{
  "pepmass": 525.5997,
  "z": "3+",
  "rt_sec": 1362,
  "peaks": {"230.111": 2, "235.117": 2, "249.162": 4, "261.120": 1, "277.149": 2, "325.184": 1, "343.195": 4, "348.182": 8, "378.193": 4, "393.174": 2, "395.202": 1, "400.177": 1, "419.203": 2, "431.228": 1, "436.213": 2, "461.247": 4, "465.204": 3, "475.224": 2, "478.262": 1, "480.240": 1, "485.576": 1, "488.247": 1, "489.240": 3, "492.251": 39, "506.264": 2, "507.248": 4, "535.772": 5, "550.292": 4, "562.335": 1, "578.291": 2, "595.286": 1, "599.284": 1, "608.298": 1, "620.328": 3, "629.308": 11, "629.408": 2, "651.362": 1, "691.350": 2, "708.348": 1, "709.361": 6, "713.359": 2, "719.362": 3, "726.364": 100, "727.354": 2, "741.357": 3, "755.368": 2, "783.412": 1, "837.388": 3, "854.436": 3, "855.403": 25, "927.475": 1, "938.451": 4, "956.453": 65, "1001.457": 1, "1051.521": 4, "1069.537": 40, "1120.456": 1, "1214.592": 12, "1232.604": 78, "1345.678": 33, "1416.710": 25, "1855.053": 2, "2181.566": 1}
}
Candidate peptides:
#1 SAALYLTEPHPYGR [99%]
Mods: none
Chemical formula: C72H107N19O21
Calculated mass: 1573.7889 Da
Share of listed intensity explained: 83%
Backbone bonds with an ion: 10 of 13
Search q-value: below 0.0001
From protein: Uncharacterized protein (PDIGIT_LOCUS4658, A0A9W4U9N4)
Position in protein: 13-26
Taxon: Periconia digitata
Annotated peaks: 395.20 -> y3 +YGR; 492.25 -> y4 +P; 629.31 -> y5 +H; 726.36 -> y6 +P; 855.40 -> y7 +E; 956.45 -> y8 +T; 1069.54 -> y9 +L; 1232.60 -> y10 +Y; 1345.68 -> y11 +L; 1416.71 -> y12 +A; 230.11 -> b3 +SAA; 343.20 -> b4 +L; 506.26 -> b5 +Y; 475.22 -> y4-NH3; 837.39 -> y7-H2O; 419.20 -> y7-H2O++; 938.45 -> y8-H2O; 1051.52 -> y9-H2O; 1214.59 -> y10-H2O; 608.30 -> y10-NH3++; 325.18 -> b4-H2O; 488.25 -> b5-H2O; 478.26 -> a5; 235.12 -> internal PH; 261.12 -> internal PY; 465.20 -> internal TEPH

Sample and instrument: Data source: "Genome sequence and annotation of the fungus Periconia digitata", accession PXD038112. The sample analysed here came from Periconia digitata. Recorded for this sample: strain: Y3 (CNCM I-4278); material: mycelium. Digestion of the proteins employed trypsin. MS/MS acquired on timsTOF Pro.